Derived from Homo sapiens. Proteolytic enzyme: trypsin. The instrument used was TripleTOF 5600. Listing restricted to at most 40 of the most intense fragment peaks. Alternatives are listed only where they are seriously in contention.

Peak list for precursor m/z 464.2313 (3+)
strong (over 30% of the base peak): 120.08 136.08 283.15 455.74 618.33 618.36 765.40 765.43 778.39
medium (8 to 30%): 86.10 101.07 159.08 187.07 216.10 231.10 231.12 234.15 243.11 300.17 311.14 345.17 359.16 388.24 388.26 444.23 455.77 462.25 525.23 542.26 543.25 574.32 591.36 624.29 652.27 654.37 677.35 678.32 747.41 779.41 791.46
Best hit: DALNQATSQVESK (99%)
PTMs: none; Chemical formula: C56H95N17O24; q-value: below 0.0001; Neutral mass: 1389.672 Da; Stretches of unproven order: D1-A2, L3-Q5, S8-Q9, V10-E11, S12-K13
Matched peaks:
y2: 234.15
y4: 462.25
y6: 677.35
y7: 778.39
b2: 187.07
b5: 542.26
y3-H2O: 345.17
b5-NH3: 525.23
a2: 159.08
imm(L/I): 86.10
imm(Q): 101.07